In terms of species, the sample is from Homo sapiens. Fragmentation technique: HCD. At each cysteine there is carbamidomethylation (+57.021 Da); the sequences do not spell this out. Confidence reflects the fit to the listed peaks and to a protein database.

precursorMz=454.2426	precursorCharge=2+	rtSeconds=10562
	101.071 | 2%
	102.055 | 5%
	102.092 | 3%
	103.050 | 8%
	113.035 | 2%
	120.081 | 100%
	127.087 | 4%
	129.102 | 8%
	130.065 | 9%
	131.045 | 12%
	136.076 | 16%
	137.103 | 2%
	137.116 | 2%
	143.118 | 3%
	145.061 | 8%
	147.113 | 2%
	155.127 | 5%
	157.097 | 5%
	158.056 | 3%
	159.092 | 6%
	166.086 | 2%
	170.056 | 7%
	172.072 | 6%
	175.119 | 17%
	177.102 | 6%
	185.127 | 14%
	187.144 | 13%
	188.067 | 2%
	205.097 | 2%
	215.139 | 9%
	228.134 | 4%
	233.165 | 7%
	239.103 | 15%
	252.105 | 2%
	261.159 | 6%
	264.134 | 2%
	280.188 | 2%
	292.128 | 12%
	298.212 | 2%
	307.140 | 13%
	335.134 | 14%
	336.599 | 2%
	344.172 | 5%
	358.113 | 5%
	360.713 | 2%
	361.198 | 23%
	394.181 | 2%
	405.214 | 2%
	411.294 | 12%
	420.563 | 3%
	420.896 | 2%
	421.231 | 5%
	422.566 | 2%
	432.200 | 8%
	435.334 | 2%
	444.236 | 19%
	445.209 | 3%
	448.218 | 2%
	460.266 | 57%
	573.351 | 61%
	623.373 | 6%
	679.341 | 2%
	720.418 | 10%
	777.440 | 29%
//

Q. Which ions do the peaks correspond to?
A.
175.119: y1 +R
361.198: y2 +W
460.266: y3 +V
573.351: y4 +L
720.418: y5 +F
360.713: y5^2
777.440: y6 +G
131.045: b1 +[+43.0058]-S
188.067: b2 +G
335.134: b3 +F
448.218: b4 +L
344.172: y2-NH3
170.056: b2-H2O
103.050: a1
307.140: a3
177.102: int. GF-CO
205.097: int. GF
233.165: int. FL-CO
261.159: int. FL
120.081: imm F
159.092: imm W

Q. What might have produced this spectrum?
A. [+43.0058]-SGFLVWR
Probability correct: 99%
Other contenders: n/a

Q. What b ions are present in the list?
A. b1, b2, b3 and b4.

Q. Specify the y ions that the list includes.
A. y1, y2, y3, y4, y5 and y6.